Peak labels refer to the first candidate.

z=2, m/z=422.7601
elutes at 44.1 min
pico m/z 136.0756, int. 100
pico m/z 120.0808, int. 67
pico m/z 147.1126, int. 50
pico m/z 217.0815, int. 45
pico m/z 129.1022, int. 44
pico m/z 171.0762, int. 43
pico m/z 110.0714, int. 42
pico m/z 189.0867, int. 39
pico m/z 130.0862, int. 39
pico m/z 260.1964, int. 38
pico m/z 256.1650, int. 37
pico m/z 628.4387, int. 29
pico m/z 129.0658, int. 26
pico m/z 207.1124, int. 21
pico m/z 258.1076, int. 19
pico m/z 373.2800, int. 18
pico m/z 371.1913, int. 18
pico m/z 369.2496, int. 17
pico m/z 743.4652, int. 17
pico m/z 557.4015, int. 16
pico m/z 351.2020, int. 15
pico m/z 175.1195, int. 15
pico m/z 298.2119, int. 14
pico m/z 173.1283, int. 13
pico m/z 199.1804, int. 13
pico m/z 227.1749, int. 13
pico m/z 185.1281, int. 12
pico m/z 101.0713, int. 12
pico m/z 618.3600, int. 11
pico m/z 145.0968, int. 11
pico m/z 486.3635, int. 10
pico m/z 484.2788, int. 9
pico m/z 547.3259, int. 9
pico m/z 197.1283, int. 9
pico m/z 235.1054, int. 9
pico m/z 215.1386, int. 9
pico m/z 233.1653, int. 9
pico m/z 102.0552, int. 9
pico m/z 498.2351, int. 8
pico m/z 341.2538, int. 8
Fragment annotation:
y1 +K	147.1126
y2 +L	260.1964
y3 +L	373.2800
y4 +L	486.3635
y5 +A	557.4015
y6 +A	628.4387
y7 +D	743.4652
b2 +TD	217.0815
y1-18	129.1022
y1-17	130.0862
a2	189.0867
internal AAL	256.1650
internal DAA	258.1076
internal ALL	298.2119
internal AALL	369.2496
internal DAAL	371.1913
Peptide: TDAALLLK (very strong)
Modifications: none | Molecular formula: C38H69N9O12 | Calculated monoisotopic mass: 843.5066 Da | Mass error: -1.1 ppm | Intensity explained: 48% | Measured neutral mass: 843.506 Da

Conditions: The sample was sourced from Drosophila melanogaster. The digestion used trypsin. The mass spectrometer used was Q Exactive, with HCD as the fragmentation method.